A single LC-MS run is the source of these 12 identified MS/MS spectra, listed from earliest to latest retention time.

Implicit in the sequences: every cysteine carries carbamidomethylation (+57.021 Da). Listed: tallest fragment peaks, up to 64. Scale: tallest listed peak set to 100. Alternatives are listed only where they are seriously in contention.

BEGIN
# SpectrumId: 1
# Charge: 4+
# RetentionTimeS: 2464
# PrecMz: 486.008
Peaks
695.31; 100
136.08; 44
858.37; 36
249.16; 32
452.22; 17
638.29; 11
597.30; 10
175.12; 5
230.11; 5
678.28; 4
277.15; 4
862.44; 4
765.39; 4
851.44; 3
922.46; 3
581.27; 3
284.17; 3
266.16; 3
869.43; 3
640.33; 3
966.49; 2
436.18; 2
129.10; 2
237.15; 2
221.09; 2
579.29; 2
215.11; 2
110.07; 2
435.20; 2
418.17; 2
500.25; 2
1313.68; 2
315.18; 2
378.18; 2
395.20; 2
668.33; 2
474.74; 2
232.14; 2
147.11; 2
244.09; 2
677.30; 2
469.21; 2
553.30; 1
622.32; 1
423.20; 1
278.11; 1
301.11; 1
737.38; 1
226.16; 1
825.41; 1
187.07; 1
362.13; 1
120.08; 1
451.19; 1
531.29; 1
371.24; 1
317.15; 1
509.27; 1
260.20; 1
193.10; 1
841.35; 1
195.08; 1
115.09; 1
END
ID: TQSPKPETPLPPAPSEHK
Est. probability: 90%
Calculated monoisotopic mass: 1940.0003 Da | Bonds covered: 11 of 17 | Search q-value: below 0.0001 | Protein match: Uncharacterized protein (g.37657, A0A1B6GG74)
Ion assignments: 110.07: immonium H, 129.10: y(1)-H2O, 147.11: y(1), 230.11: b(2), 284.17: y(2), 317.15: b(3), 395.20: y(3)-H2O, 474.74: b(9)-H2O++, 500.25: y(4), 531.29: b(10)-H2O++, 579.29: y(5)-H2O, 597.30: y(5), 622.32: b(6)-NH3, 668.33: y(6), 765.39: y(7), 862.44: y(8), 869.43: b(8), 966.49: b(9)
Looks chimeric with: LYGGEGYGR/2 at m/z 486.23, with 175.12: y(1), 232.14: y(2), 277.15: b(2), 452.22: y(4), 581.27: y(5), 638.29: y(6), 695.31: y(7), 858.37: y(8)

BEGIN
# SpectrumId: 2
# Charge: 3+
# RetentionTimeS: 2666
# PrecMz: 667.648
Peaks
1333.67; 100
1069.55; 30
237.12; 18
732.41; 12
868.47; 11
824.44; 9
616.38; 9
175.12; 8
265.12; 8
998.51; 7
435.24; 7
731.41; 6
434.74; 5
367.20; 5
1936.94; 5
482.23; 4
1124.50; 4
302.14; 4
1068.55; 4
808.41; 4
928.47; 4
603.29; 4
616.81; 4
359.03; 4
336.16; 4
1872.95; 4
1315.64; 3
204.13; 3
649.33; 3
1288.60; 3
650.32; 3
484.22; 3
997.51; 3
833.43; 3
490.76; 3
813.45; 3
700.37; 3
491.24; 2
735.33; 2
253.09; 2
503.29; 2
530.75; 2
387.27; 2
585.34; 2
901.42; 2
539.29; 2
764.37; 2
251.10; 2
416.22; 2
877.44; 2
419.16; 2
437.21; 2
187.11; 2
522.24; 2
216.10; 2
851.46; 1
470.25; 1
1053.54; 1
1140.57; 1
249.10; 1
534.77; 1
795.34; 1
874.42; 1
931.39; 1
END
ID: GQQRPM[Oxidation]TGHDIDM[Oxidation]DLVR
Est. probability: 90%
Calculated monoisotopic mass: 1999.9204 Da | Bonds covered: 6 of 16 | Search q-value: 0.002
Ion assignments: 175.12: y(1), 387.27: y(3), 470.25: b(4), 585.34: y(5)-CH4SO, 649.33: y(5), 700.37: y(6)-CH4SO, 764.37: y(6), 808.41: b(8)-CH4SO, 813.45: y(7)-CH4SO, 877.44: y(7), 928.47: y(8)-CH4SO, 1124.50: b(10)
Looks chimeric with: TYAEHDLNTIR/2 at m/z 666.83, with 265.12: b(2), 336.16: b(3), 616.38: y(5), 731.41: y(6), 868.47: y(7), 997.51: y(8), 1068.55: y(9)

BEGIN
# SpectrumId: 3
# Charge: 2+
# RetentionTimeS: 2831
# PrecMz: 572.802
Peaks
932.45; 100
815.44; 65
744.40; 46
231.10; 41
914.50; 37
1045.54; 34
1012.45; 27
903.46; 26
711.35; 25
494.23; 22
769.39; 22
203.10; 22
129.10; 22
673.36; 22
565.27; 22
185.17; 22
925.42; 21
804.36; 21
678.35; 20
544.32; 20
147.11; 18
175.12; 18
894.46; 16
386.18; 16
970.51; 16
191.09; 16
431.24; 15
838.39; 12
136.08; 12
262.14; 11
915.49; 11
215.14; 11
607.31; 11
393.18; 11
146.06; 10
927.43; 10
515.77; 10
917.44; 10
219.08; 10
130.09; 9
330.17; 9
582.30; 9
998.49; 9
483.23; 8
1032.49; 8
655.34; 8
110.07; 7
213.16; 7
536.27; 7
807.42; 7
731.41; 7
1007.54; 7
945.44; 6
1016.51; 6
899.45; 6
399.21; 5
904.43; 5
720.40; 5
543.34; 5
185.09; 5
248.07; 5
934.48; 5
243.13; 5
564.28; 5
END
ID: TEVAAEIGAQR
Est. probability: 99%
Calculated monoisotopic mass: 1143.5884 Da | Bonds covered: 7 of 10 | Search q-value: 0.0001 | Protein match: Glyoxylate reductase/hydroxypyruvate reductase (g.21840, A0A1B6G5C5)
Ion assignments: 175.12: y(1), 203.10: a(2), 231.10: b(2), 330.17: b(3), 431.24: y(4), 544.32: y(5), 673.36: y(6), 744.40: y(7), 815.44: y(8), 914.50: y(9)
Looks chimeric with: MSSCLATMDK/2 at m/z 572.25, with 147.11: y(1), 219.08: b(2), 262.14: y(2), 393.18: y(3), 494.23: y(4), 565.27: y(5), 678.35: y(6), 838.39: y(7), 925.42: y(8), 1012.45: y(9)

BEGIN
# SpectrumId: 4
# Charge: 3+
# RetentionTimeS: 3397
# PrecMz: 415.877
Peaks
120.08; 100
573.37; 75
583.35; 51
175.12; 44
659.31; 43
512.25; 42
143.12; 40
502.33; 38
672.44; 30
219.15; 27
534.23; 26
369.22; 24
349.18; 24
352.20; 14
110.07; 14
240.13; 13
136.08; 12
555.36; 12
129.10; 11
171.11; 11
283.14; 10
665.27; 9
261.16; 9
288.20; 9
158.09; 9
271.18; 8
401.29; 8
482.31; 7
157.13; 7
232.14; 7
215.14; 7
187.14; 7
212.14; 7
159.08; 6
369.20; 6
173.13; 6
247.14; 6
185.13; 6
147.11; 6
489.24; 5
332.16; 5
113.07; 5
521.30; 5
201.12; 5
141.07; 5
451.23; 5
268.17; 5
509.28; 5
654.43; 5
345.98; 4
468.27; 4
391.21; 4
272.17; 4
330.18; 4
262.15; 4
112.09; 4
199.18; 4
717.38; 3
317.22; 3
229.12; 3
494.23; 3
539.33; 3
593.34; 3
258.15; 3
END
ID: [Gln->pyro-Glu]-QGIHDMLVHGR
Est. probability: 90%
Calculated monoisotopic mass: 1244.6084 Da | Bonds covered: 6 of 10 | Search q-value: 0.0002 | Protein match: Parkin coregulated gene protein homolog (g.27822, A0A1B6G4I2)
Ion assignments: 110.07: immonium H, 112.09: immonium R-NH3, 141.07: a(2), 158.09: y(1)-NH3, 175.12: y(1), 232.14: y(2), 369.20: y(3), 468.27: y(4), 534.23: b(5), 665.27: b(6)

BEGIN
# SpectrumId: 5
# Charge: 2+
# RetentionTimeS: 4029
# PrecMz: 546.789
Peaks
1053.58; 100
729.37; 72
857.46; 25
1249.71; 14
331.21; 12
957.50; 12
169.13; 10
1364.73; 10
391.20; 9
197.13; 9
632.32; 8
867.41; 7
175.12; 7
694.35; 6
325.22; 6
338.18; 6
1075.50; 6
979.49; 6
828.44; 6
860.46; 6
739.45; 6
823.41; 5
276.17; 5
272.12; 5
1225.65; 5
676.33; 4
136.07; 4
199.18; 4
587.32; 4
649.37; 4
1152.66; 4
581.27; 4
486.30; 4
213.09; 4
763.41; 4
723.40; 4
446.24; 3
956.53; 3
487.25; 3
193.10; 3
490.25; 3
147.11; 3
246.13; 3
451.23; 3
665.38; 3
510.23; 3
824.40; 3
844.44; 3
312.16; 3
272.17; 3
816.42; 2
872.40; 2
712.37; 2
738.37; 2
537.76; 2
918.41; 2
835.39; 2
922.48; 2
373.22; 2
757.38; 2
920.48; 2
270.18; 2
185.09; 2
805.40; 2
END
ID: LGVELAGDYR
Est. probability: 90%
Calculated monoisotopic mass: 1091.5611 Da | Bonds covered: 7 of 9 | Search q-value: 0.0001 | Protein match: 1,4-alpha-glucan branching enzyme (g.36444, A0A1B6GZP8)
Ion assignments: 175.12: y(1), 270.18: b(3), 338.18: y(2), 490.25: y(9)++, 510.23: y(4), 581.27: y(5), 694.35: y(6), 979.49: y(9)

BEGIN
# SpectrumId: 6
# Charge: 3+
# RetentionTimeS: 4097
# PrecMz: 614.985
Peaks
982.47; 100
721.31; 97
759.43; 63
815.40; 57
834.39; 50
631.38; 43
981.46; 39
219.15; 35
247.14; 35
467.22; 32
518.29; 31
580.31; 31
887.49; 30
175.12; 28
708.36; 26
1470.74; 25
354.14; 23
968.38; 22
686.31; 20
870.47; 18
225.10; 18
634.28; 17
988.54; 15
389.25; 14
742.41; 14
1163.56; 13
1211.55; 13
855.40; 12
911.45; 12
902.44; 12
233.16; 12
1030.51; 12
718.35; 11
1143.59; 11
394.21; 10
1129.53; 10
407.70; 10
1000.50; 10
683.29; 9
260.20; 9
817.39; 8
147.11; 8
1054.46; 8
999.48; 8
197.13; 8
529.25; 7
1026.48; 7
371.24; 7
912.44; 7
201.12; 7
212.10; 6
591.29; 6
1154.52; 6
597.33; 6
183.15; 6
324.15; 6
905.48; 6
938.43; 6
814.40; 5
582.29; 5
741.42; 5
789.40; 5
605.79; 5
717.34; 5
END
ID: SHELLQM[Oxidation]TQQLETLR
Est. probability: 99%
Calculated monoisotopic mass: 1841.9305 Da | Bonds covered: 12 of 14 | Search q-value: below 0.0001
Ion assignments: 175.12: y(1), 225.10: b(2), 354.14: b(3), 371.24: y(3)-H2O, 389.25: y(3), 467.22: b(4), 518.29: y(4), 580.31: b(5), 631.38: y(5), 708.36: b(6), 741.42: y(6)-H2O, 742.41: y(6)-NH3, 759.43: y(6), 855.40: b(7), 870.47: y(7)-NH3, 887.49: y(7), 938.43: b(8)-H2O, 988.54: y(8)
Looks chimeric with: VFFISSENER/2 at m/z 614.30, with 247.14: b(2), 394.21: b(3), 634.28: y(5), 721.31: y(6), 834.39: y(7), 981.46: y(8)

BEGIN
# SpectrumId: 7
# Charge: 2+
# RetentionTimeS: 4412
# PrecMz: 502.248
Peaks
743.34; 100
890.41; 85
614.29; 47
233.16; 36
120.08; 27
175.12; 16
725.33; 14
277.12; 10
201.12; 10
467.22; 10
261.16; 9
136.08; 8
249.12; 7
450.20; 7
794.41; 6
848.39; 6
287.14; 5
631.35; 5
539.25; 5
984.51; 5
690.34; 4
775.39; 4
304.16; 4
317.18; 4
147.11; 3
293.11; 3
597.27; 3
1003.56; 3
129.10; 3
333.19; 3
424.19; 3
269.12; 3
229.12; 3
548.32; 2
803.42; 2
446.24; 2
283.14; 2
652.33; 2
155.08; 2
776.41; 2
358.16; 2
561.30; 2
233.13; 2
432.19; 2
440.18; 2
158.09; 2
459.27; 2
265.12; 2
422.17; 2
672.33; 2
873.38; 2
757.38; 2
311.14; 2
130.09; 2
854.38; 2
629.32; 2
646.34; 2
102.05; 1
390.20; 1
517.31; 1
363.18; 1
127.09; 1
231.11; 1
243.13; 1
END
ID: IFEFYER
Est. probability: 99%
Calculated monoisotopic mass: 1002.4811 Da | Bonds covered: 6 of 6 | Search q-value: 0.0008
Ion assignments: 102.05: immonium E, 120.08: immonium F, 136.08: immonium Y, 158.09: y(1)-NH3, 175.12: y(1), 233.16: a(2), 249.12: FE-CO internal, 261.16: b(2), 265.12: YE-CO internal, 277.12: FE internal, 283.14: FY-CO internal, 287.14: y(2)-NH3, 293.11: YE internal, 304.16: y(2), 311.14: FY internal, 390.20: b(3), 422.17: EFY-H2O internal, 424.19: FEF internal, 440.18: EFY internal, 450.20: y(3)-NH3, 467.22: y(3), 597.27: y(4)-NH3, 614.29: y(4), 725.33: y(5)-H2O, 743.34: y(5), 873.38: y(6)-NH3, 890.41: y(6)

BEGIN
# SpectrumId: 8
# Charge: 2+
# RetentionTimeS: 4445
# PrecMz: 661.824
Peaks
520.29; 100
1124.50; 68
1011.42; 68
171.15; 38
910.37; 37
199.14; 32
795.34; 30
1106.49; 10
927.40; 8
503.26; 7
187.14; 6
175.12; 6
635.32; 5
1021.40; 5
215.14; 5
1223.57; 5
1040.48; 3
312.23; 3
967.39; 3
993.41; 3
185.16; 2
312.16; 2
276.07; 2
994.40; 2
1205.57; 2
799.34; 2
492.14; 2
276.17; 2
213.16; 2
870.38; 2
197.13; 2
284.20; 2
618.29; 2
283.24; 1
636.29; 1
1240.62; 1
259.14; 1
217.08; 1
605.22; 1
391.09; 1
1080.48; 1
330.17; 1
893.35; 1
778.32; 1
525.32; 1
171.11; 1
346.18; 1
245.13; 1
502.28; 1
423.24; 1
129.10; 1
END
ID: VVLTDCDPFTR
Est. probability: 99%
Calculated monoisotopic mass: 1321.6336 Da | Bonds covered: 10 of 10 | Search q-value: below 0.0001
Ion assignments: 171.15: a(2), 175.12: y(1), 185.16: VL-CO internal, 187.14: LT-CO internal, 197.13: LT-H2O internal, 199.14: b(2), 213.16: VL internal, 215.14: LT internal, 217.08: TD internal, 245.13: PF internal, 259.14: y(2)-NH3, 276.07: DC internal, 276.17: y(2), 312.16: LTD-H2O internal, 312.23: b(3), 330.17: LTD internal, 346.18: PFT internal, 391.09: DCD internal, 423.24: y(3), 492.14: TDCD internal, 502.28: y(4)-H2O, 503.26: y(4)-NH3, 520.29: y(4), 618.29: y(5)-NH3, 635.32: y(5), 778.32: y(6)-NH3, 795.34: y(6), 893.35: y(7)-NH3, 910.37: y(7), 993.41: y(8)-H2O, 994.40: y(8)-NH3, 1011.42: y(8), 1106.49: y(9)-H2O, 1124.50: y(9), 1205.57: y(10)-H2O, 1223.57: y(10)

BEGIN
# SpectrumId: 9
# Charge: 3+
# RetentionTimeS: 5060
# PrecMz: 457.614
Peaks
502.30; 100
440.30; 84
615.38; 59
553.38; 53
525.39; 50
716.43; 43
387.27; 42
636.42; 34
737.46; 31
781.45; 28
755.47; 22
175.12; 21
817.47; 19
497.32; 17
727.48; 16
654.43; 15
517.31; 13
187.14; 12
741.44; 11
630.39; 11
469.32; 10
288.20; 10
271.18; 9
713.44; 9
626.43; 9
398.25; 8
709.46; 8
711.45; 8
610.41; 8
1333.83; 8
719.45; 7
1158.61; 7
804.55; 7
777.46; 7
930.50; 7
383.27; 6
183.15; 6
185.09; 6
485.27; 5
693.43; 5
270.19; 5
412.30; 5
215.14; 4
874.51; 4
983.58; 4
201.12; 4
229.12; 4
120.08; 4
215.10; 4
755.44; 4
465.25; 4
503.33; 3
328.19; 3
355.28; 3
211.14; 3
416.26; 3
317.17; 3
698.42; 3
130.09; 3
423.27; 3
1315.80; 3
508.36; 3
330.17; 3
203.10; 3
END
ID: RLQVPFLTLQR
Est. probability: 85%
Also possible: RLQVPFLTQLR (5%)
Calculated monoisotopic mass: 1369.8194 Da | Bonds covered: 8 of 10 | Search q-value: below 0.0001 | Protein match: Amino acid transporter transmembrane domain-containing protein (g.14175, A0A1B6FX36)
Ion assignments (first sequence): 120.08: immonium F, 175.12: y(1), 270.19: b(2), 398.25: b(3), 416.26: y(3), 469.32: a(4), 497.32: b(4), 517.31: y(4), 630.39: y(5), 713.44: a(6), 741.44: b(6), 777.46: y(6), 874.51: y(7)
Looks chimeric with: RLIGITTLDVIR/3 at m/z 457.29, with 288.20: y(2), 383.27: b(3), 387.27: y(3), 440.30: b(4), 502.30: y(4), 553.38: b(5), 615.38: y(5), 654.43: b(6), 716.43: y(6), 755.47: b(7), 817.47: y(7), 983.58: b(9)

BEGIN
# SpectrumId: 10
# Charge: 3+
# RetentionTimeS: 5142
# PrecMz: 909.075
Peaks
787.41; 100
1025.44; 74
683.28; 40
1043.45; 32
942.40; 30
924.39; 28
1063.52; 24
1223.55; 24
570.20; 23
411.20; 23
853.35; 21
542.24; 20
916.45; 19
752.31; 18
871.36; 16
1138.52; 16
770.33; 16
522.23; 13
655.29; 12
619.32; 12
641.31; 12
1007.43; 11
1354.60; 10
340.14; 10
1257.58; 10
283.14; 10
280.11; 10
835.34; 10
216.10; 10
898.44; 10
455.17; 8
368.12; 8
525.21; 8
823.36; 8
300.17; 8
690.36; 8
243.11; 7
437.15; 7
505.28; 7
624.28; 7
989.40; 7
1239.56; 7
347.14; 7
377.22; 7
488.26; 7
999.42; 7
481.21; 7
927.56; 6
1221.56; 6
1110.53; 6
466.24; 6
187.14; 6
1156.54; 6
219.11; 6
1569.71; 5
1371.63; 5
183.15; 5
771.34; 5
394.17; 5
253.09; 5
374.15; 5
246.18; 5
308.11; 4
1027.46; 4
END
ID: AMHDDLSTATITNMCFEPANQMVK
Est. probability: 99%
Calculated monoisotopic mass: 2724.2016 Da | Bonds covered: 20 of 23 | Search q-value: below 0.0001
Ion assignments: 216.10: TN internal, 243.11: NQ internal, 246.18: y(2), 253.09: HD internal, 280.11: CF-CO internal, 283.14: PAN internal, 308.11: CF internal, 340.14: b(3), 347.14: TNM internal, 368.12: HDD internal, 374.15: NQM internal, 377.22: y(3), 411.20: PANQ internal, 437.15: CFE internal, 455.17: b(4), 481.21: HDDL internal, 488.26: y(4)-NH3, 505.28: y(4), 522.23: b(10)++, 542.24: PANQM internal, 570.20: b(5), 619.32: y(5), 641.31: PANQMV internal, 655.29: a(6), 683.28: b(6), 690.36: y(6), 752.31: b(7)-H2O, 770.33: b(7), 787.41: y(7), 853.35: b(8)-H2O, 871.36: b(8), 898.44: y(8)-H2O, 916.45: y(8), 924.39: b(9)-H2O, 942.40: b(9), 1025.44: b(10)-H2O, 1043.45: b(10), 1063.52: y(9), 1138.52: b(11)-H2O, 1156.54: b(11), 1223.55: y(10), 1239.56: b(12)-H2O, 1257.58: b(12), 1354.60: y(11), 1371.63: b(13), 1569.71: y(13)

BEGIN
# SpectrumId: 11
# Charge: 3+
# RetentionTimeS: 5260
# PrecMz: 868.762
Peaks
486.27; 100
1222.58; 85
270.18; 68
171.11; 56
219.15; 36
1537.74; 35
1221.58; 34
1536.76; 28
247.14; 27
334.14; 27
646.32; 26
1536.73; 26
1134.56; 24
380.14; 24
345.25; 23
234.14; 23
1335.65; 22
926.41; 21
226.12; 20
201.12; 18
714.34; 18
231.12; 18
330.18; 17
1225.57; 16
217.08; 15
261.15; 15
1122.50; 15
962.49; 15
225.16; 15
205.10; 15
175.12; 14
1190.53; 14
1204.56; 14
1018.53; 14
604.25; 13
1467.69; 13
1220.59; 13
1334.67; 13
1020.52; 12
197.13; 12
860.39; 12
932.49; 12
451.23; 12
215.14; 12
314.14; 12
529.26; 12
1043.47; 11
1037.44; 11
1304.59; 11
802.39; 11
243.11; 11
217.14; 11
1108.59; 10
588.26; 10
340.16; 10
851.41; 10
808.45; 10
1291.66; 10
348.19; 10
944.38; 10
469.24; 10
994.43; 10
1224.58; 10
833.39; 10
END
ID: FVTVSEYLEPTDDGKDSQVFISK
Est. probability: 90%
Calculated monoisotopic mass: 2603.2643 Da | Bonds covered: 7 of 22 | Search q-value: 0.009 | Protein match: Rab GDP dissociation inhibitor (g.27128, A0A1B6GUM8)
Ion assignments: 219.15: a(2), 234.14: y(2), 247.14: b(2), 330.18: b(3)-H2O, 348.19: b(3), 808.45: y(7), 833.39: y(15)++, 1108.59: y(10), 1220.59: b(22)-H2O++, 1536.76: y(14)

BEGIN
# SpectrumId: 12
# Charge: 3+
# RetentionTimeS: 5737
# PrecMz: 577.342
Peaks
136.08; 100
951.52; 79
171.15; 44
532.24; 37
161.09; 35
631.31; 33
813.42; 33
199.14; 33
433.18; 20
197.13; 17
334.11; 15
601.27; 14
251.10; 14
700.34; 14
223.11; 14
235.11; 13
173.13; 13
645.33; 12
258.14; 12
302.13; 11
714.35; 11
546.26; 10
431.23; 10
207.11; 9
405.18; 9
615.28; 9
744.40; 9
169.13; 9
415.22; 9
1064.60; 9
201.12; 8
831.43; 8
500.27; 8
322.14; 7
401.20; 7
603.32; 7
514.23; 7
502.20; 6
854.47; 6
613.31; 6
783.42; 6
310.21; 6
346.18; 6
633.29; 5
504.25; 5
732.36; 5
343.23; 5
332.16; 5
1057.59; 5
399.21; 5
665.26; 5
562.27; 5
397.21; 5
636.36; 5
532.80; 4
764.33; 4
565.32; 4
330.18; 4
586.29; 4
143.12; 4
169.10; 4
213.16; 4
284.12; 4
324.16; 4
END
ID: SLGIVPVLPAFAGHVPR
Est. probability: 99%
Calculated monoisotopic mass: 1729.0039 Da | Bonds covered: 8 of 16 | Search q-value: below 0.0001
Ion assignments: 173.13: a(2), 201.12: b(2), 258.14: b(3), 532.80: y(10)++, 565.32: y(5), 636.36: y(6), 783.42: y(7), 854.47: y(8), 951.52: y(9), 1064.60: y(10)

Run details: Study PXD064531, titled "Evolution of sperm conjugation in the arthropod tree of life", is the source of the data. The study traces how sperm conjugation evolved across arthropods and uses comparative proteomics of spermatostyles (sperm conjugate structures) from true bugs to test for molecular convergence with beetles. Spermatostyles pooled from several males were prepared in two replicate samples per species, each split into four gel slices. Recorded for this sample: organism: Cuerna striata; material: spermatostyles (pooled from several males); extract: SDS-PAGE gel slice, in-gel tryptic digest; fraction: gel slice 2. For digestion, trypsin was used. Instrument = Orbitrap Fusion Lumos.